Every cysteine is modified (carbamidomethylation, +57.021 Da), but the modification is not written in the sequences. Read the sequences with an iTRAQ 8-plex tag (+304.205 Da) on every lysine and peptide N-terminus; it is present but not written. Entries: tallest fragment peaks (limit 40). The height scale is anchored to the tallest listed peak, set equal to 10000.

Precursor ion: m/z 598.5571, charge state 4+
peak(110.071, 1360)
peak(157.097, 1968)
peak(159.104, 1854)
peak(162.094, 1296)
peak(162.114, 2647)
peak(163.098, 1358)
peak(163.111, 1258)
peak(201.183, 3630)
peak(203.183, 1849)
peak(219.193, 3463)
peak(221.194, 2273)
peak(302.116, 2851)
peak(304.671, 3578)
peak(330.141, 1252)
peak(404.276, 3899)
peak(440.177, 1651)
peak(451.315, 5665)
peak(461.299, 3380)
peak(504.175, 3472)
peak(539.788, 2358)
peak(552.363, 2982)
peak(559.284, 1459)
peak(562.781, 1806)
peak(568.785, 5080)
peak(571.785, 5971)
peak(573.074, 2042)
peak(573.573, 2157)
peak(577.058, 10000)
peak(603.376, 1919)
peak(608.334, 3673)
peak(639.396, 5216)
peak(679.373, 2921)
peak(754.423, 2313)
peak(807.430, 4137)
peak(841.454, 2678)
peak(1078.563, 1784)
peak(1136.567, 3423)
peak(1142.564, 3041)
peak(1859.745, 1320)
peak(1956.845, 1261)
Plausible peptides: {"VGM[+15.9949]AQSNQIPGM[+15.9949]SDSTK": "85%", "VGM[+15.9949]AQSNQIP[+15.9949]GMSDSTK": "15%"}
Too few site-determining ions to place the modification firmly.
PTMs: oxidation on M3 and oxidation on M12; Monoisotopic mass: 2390.2031 Da; Precursor error: -1.6 ppm; Precursor neutral mass: 2390.199 Da
Fragment matches (first sequence): 451.315 -> y1; 552.363 -> y2; 639.396 -> y3; 754.423 -> y4; 841.454 -> y5; 1142.564 -> y8; 571.785 -> y8^2; 404.276 -> b1; 461.299 -> b2; 608.334 -> b3; 679.373 -> b4; 807.430 -> b5; 1136.567 -> b8; 1078.563 -> y8-CH4SO; 539.788 -> y8-CH4SO^2; 562.781 -> y8-H2O^2; 302.116 -> int PGM[+15.9949]; 330.141 -> int QSN; 504.175 -> int PGM[+15.9949]SD

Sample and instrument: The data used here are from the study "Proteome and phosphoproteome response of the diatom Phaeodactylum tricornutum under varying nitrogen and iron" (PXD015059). The analysed material came from Phaeodactylum tricornutum. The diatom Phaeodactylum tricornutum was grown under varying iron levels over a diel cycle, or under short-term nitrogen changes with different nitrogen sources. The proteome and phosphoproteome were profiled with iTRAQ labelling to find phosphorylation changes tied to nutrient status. Conditions of this sample: material: cells; fraction: fraction 2. Spectra were acquired on LTQ Orbitrap Velos.